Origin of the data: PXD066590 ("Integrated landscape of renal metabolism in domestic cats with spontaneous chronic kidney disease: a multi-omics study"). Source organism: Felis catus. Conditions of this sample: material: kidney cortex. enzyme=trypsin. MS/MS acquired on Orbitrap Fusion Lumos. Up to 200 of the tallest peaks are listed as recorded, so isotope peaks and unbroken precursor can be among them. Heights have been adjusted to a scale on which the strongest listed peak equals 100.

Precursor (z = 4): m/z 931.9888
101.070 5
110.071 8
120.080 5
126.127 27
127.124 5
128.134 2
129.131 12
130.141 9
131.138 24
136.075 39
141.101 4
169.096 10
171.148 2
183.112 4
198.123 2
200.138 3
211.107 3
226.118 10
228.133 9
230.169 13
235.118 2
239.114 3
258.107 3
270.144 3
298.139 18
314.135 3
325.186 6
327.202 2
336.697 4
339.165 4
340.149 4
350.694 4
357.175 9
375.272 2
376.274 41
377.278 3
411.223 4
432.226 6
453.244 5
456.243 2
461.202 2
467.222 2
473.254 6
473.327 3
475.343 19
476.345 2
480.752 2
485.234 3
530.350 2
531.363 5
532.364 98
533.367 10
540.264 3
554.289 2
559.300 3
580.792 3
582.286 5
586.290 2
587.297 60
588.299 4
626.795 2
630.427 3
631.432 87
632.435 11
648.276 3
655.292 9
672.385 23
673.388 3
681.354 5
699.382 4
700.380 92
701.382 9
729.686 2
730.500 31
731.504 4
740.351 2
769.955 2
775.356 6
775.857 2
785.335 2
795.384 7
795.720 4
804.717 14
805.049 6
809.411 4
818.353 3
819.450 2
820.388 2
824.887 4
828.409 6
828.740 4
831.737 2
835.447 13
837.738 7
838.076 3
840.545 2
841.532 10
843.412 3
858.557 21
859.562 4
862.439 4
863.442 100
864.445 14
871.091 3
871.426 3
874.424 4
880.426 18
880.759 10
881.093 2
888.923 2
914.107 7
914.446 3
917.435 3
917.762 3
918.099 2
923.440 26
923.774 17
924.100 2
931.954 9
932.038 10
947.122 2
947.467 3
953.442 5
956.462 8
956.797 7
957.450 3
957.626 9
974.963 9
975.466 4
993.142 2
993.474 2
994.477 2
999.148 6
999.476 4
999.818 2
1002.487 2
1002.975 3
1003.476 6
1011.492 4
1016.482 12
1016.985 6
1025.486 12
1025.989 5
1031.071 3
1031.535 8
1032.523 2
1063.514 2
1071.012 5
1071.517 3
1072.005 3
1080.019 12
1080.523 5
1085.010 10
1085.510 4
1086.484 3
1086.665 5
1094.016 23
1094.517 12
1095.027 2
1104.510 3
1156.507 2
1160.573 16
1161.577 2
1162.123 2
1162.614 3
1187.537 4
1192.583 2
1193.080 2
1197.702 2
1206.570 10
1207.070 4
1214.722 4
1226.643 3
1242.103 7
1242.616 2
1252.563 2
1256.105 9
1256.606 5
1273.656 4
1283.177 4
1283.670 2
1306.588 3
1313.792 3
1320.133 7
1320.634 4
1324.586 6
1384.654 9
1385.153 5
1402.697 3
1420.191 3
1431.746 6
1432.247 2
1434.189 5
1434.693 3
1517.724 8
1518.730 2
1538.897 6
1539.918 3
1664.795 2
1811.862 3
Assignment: [TMT6plex]-GGENIYPAELEDFFHTHPQVQEVQVVGVK[TMT6plex] [very high, 99%]
Modified residues: a TMT 6/10/11-plex tag on the N-terminus and a TMT 6/10/11-plex tag on K29 | Formula: C164[13C]8H260N40[15N]2O50 | Intensity explained: 83% | Protein match: Medium-chain acyl-CoA ligase ACSF2, mitochondrial (ACSF2, A0ABI8ADC0) | Position in protein: 488-516 | Measured neutral mass: 3723.926 Da | Order not shown by the fragments: G1-E3, P7-A8, P18-Q19
Assigned peaks:
Imm-Q	101.070
Imm-H	110.071
Imm-F	120.080
tag reporter	126.127
tag reporter	127.124
tag reporter	128.134
tag reporter	129.131
tag reporter	130.141
tag reporter	131.138
Imm-Y	136.075
internal-PA-CO	141.101
internal-PA	169.096
internal-PQ-CO	198.123
internal-NI-CO	200.138
internal-PQ	226.118
internal-NI	228.133
intact tag	230.169
internal-HP	235.118
internal-HT	239.114
internal-QE	258.107
internal-PAE	298.139
internal-PQV	325.186
internal-VQV	327.202
internal-ENI-H2O	339.165
internal-ENI	357.175
y1	376.274
y1 iso1	377.278
internal-PAEL	411.223
internal-PQVQ	453.244
internal-VQEV	456.243
internal-YPAE	461.202
b3	473.254
y2	475.343
y2 iso1	476.345
internal-QVQE	485.234
y3	532.364
y3 iso1	533.367
internal-PAELE	540.264
a4	559.300
internal-PQVQE	582.286
b4	587.297
b4 iso1	588.299
y4	631.432
y4 iso1	632.435
internal-PAELED	655.292
a5	672.385
a5 iso1	673.388
internal-PQVQEV	681.354
b5	700.380
b5 iso1	701.382
b17 3+	729.686
y5	730.500
y5 iso1	731.504
y12 2+	769.955
b19 3+	804.717
b19 3+ iso1	805.049
a6	835.447
b20 3+	837.738
b20 3+ iso1	838.076
y6-NH3	841.532
y6	858.557
y6 iso1	859.562
b6	863.442
b6 iso1	864.445
b21 3+	880.426
b21 3+ iso1	880.759
b21 3+ iso2	881.093
b22 3+	923.440
b22 3+ iso1	923.774
b23 3+	956.462
b23 3+ iso1	956.797
y7	957.626
b15 2+	974.963
b15 2+ iso1	975.466
b24 3+	999.148
b24 3+ iso1	999.476
b24 3+ iso2	999.818
b16-H2O 2+	1016.482
b16-H2O 2+ iso1	1016.985
b16 2+	1025.486
b16 2+ iso1	1025.989
y16 2+	1031.071
b8	1031.535
b17-H2O 2+	1085.010
b17-H2O 2+ iso1	1085.510
y8	1086.665
b17 2+	1094.016
b17 2+ iso1	1094.517
b17 2+ iso2	1095.027
b9	1160.573
b9 iso1	1161.577
y18 2+	1162.123
y18 2+ iso1	1162.614
y9-NH3	1197.702
b19 2+	1206.570
b19 2+ iso1	1207.070
y9	1214.722
y19 2+	1226.643
b20 2+	1256.105
b20 2+ iso1	1256.606
b10	1273.656
y20 2+	1283.177
y20 2+ iso1	1283.670
y10	1313.792
b21 2+	1320.133
b21 2+ iso1	1320.634
b22 2+	1384.654
b22 2+ iso1	1385.153
b11	1402.697
y23 2+	1431.746
y23 2+ iso1	1432.247
b23 2+	1434.189
b23 2+ iso1	1434.693
b12	1517.724
b12 iso1	1518.730
y12	1538.897
b13	1664.795
b14	1811.862